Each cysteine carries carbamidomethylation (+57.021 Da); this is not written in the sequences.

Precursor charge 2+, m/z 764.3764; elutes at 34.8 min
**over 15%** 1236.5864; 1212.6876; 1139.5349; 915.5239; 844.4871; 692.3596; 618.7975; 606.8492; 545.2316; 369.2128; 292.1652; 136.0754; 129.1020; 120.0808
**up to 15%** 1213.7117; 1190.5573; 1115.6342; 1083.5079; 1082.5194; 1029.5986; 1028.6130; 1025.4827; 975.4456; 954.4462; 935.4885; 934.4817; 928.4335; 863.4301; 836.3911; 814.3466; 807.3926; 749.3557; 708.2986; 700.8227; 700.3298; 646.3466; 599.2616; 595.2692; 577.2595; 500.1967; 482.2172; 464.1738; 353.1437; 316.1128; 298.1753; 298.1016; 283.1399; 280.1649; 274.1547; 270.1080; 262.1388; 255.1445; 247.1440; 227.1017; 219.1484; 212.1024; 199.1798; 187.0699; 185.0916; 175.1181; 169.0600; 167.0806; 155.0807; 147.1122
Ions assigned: 147.1122 y1 +K | 262.1388 y2 +S(fo) | 692.3596 y6 | 807.3926 y7 +D | 954.4462 y8 +F | 1025.4827 y9 +A | 1082.5194 y10 +G | 1139.5349 y11 +G | 1236.5864 y12 +P | 618.7975 y12^2 | 700.3298 y13^2 +Y | 292.1652 b2 +KY | 836.3911 b8 | 129.1020 y1-H2O | 274.1547 b2-H2O | 212.1024 int. PGG | 283.1399 int. PGGA | 545.2316 int. PGGAFD | 120.0808 immonium F | 136.0754 immonium Y
Putative peptide: KYPGGAFDPLGYS(fo)K
Chance of being right: 90%
Formula: C72H102N16O21; Monoisotopic mass: 1526.7405 Da; Matched intensity: 47%; Bond coverage: 10 of 13; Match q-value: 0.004; Protein: Chlorophyll a-b binding protein 6, chloroplastic (LHCA1, Q01667); Precursor neutral mass: 1526.738 Da; Stretches of unproven order: P9-Y12

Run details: organism=Arabidopsis thaliana. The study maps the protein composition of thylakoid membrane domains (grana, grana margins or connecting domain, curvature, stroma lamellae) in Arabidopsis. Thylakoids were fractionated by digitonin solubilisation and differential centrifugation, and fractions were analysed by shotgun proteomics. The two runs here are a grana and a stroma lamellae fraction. Thylakoids from rosettes solubilised with digitonin, fractions pelleted by differential centrifugation; short SDS-PAGE, in-gel trypsin digestion; C18 nanoLC 60 min gradient, Q Exactive HF data-dependent MS/MS, iRT peptides spiked. Experimental condition: strain: Col-0; genotype: wild type; material: thylakoid stroma lamellae fraction. Cleavage enzyme: trypsin. The peptide ions were fragmented by HCD.